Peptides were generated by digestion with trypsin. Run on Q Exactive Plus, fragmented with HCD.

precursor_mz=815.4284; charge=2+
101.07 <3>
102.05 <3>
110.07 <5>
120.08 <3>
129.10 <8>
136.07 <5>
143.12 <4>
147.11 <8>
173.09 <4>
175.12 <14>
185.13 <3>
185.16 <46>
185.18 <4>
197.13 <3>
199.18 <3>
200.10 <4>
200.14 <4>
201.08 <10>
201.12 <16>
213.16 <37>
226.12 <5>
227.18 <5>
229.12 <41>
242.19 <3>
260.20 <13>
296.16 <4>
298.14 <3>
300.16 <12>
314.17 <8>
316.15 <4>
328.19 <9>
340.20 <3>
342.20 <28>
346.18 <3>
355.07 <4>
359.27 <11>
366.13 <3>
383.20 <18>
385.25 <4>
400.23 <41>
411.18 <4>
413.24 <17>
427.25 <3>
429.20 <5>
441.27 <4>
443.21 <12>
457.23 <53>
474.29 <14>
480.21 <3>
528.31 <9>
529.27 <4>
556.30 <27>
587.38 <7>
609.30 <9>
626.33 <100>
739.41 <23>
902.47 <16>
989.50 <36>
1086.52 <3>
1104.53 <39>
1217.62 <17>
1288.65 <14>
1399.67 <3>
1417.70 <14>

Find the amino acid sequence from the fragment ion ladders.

Precursor at m/z 815.4284 and 2+, hence neutral mass 1628.842 Da.

Start at 19.018 (water plus a proton) and follow the y series from the C-terminus:
y ion 400.23: +381.21 = residues left unassigned
y ion 529.27: +129.04 = E
y ion 626.33: +97.06 = P
y ion 739.41: +113.08 = L/I
y ion 902.47: +163.06 = Y
y ion 989.50: +87.03 = S
y ion 1104.53: +115.03 = D
y ion 1217.62: +113.09 = L/I
y ion 1288.65: +71.03 = A
y ion 1417.70: +129.05 = E
Final y -> MH+: 212.15 = a gap that could be L/I + V

The b series is read from the N-terminus and starts from a proton (1.007):
b2 213.16: +212.15 = a gap that could be L/I + V
b3 342.20: +129.04 = E
b4 413.24: +71.04 = A

The steps fix {212.15}EALDSYLPE{381.21}, where a mass stands for residues that they leave open. L stands for leucine or isoleucine, which have the same mass.

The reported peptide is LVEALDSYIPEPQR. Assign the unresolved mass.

The gap of 212.15 is LV, calculated 212.152.
The gap of 381.21 is PQR, calculated 381.212.
The whole peptide comes to 1628.841 Da, against 1628.842 measured.

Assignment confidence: 99%
Labelled peaks: y5+ = 626.33, y3+ = 400.23, VE internal = 229.12, y9+ = 1104.53, b2+ = 213.16, y8+ = 989.50, b3+ = 342.20, y6+ = 739.41, y3-NH3+ = 383.20, y10+ = 1217.62, b4+ = 413.24, y7+ = 902.47, VE-CO internal = 201.12, y11+ = 1288.65, y12+ = 1417.70, VEA internal = 300.16, y5-NH3+ = 609.30, EAL internal = 314.17, PQ internal = 226.12, EALD internal = 429.20, EAL-H2O internal = 296.16, a4+ = 385.25, y4+ = 529.27, y9-H2O+ = 1086.52, DSY internal = 366.13